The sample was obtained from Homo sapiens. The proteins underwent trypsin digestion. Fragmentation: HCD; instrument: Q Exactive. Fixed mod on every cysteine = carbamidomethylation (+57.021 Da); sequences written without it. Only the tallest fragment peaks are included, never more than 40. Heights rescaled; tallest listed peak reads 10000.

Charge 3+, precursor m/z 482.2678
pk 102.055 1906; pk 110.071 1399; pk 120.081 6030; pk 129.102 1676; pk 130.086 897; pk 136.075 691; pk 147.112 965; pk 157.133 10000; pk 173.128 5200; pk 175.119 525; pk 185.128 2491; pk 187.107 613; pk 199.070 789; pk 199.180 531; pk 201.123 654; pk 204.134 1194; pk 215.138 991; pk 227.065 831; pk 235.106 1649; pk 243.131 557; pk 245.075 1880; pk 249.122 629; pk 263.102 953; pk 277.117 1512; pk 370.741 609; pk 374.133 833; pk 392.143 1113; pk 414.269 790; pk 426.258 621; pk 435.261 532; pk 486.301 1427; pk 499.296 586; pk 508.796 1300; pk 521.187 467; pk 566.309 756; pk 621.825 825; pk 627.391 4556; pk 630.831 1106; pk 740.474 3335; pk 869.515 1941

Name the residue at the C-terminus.
That is lysine (K).

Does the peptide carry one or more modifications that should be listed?
None.

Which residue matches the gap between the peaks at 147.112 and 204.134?
Gap of 57.022 observed, consistent with residue mass 57.021 for glycine (G).

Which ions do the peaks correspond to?
147.11  y1 +K
204.13  y2 +G
414.27  y4 +PL
627.39  y6 +GR
740.47  y7 +I
370.74  y7 2+
869.52  y8 +E
435.26  y8 2+
508.80  y9 2+ +F
566.31  y10 2+ +D
630.83  y11 2+ +E
185.13  b2 +AL
129.10  y1-H2O
130.09  y1-NH3
187.11  y2-NH3
426.26  y8-H2O 2+
621.83  y11-H2O 2+
157.13  a2
215.14  LE-CO internal
227.07  ED-H2O internal
235.11  DF-CO internal
243.13  LE internal
245.08  ED internal
249.12  FE-CO internal
263.10  DF internal
277.12  FE internal
374.13  EDF-H2O internal
392.14  EDF internal
521.19  EDFE internal
102.06  immonium E
120.08  immonium F

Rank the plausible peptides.
ALEDFEIGRPLGK, 99%